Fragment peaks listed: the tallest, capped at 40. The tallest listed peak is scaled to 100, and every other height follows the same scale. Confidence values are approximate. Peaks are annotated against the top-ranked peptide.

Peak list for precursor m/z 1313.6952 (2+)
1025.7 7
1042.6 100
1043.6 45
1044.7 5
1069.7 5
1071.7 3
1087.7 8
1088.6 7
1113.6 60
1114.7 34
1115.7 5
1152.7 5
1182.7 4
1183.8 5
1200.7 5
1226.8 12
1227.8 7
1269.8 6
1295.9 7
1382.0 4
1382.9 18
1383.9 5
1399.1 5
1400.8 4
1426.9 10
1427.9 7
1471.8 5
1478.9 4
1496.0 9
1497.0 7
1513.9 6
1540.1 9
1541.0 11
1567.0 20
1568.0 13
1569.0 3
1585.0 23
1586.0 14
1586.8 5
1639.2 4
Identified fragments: y10-NH3 (1025.7); y10 (1042.6); y10 isotope (1043.6); b10-H2O (1069.7); b10 (1087.7); b10 isotope (1088.6); y11 (1113.6); y11 isotope (1114.7); b11-H2O (1182.7); b11 (1200.7); y12 (1226.8); y12 isotope (1227.8); b13-H2O (1382.9); b13-H2O isotope (1383.9); b13 (1400.8); y14 (1426.9); y14 isotope (1427.9); b14-H2O (1496.0); b14-H2O isotope (1497.0); b14 (1513.9); y15 (1540.1); y15 isotope (1541.0); b15-H2O (1567.0); b15-H2O isotope (1568.0); b15 (1585.0); b15 isotope (1586.0)
Top hit: IETDIDATEVILSLAPETNGQVAVK
How sure: 90%
Chemical formula: C114H192N28O42; Theoretical neutral mass: 2625.3749 Da; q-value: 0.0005; Observed mass: 2625.376 Da; Order taken from the database: I1-V10, L12-S13, P16-K25

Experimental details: Species in the dataset: Bathymodiolus thermophilus and Bathymodiolus azoricus. Sample details: material: gill tissue. The digestion used trypsin. Fragment masses are of low resolution, good to about 0.5 m/z.